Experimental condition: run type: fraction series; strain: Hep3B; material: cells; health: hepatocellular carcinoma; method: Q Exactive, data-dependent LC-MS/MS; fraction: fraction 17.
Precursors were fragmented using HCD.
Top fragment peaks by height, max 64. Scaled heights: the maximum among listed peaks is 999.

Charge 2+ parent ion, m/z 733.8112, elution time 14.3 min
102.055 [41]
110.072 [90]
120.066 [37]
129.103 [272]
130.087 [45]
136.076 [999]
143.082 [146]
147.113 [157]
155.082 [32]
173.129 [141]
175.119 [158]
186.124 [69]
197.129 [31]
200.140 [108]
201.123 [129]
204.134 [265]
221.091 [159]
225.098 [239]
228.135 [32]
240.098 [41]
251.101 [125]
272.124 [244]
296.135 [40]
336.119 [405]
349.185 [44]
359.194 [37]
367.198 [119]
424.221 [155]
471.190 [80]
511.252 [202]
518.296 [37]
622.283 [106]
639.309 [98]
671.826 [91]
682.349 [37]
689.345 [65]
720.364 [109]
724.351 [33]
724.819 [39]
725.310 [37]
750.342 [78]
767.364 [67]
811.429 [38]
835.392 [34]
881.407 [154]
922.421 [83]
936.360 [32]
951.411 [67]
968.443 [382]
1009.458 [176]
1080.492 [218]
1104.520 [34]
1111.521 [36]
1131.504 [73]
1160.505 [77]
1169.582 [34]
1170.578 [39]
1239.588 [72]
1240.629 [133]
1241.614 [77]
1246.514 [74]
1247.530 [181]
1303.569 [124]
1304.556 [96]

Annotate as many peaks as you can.
y1 +K = 147.113, y2 +G = 204.134, y3 +Y = 367.198, y4 +G = 424.221, y5 +S = 511.252, y6 +Q = 639.309, y7 +Q = 767.364, y8 +N = 881.407, y9 +S = 968.443, y10 +Y = 1131.504, y12 +GD = 1303.569, b2 +YG = 221.091, b3 +D = 336.119, y1-H2O = 129.103, y1-NH3 = 130.087, y2-H2O = 186.124, y3-H2O = 349.185, y6-NH3 = 622.283, y7-NH3 = 750.342, y9-NH3 = 951.411, internal YS = 251.101, imm Y = 136.076

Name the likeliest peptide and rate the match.
YGDYSNQQSGYGK (confidence 99%)

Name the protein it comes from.
Heterogeneous nuclear ribonucleoprotein D0 (HNRNPD, Q14103), residues 329 to 341.

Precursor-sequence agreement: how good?
Calculation gives m/z 733.8128, hence an error of -2.1 ppm.

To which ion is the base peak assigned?
m/z 136.076 is imm Y: the immonium ion of tyrosine.